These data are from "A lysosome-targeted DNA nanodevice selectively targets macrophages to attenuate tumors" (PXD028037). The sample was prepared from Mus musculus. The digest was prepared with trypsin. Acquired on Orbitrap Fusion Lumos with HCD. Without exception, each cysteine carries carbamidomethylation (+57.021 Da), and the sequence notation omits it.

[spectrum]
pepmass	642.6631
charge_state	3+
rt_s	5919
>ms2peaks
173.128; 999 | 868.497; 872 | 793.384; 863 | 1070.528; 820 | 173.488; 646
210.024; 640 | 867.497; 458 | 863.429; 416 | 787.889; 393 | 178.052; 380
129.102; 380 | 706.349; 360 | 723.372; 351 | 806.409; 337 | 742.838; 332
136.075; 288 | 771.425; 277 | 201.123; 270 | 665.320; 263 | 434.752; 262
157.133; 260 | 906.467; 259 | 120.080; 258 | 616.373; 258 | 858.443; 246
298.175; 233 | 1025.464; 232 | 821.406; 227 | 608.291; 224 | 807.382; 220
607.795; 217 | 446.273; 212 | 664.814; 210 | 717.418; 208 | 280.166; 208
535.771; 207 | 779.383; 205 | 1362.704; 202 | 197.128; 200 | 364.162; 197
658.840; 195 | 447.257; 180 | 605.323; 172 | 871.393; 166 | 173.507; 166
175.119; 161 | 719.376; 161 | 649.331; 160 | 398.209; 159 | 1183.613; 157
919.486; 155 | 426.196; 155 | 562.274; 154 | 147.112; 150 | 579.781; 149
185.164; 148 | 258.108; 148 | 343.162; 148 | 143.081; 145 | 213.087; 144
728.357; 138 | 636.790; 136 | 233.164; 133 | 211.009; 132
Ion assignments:
120.080 imm. F
173.128 a(2)
175.119 y(1)
201.123 b(2)
280.166 b(3)-18
298.175 b(3)
364.162 internal PEH
446.273 y(4)
616.373 y(6)
717.418 y(7)
863.429 y(16)(2+)
919.486 y(9)
1362.704 y(13)
Proposed sequence: SLPEHPAFQSDTGISALR
Reliability: 90%
Monoisotopic mass: 1924.9643 Da; Bond coverage: 8 of 17; Protein: TBC1 domain family member 8B (Tbc1d8b, A3KGB4); Order taken from the database: S1-L2, E4-H5, P6-Q9, S10-D11, G13-I14, S15-L17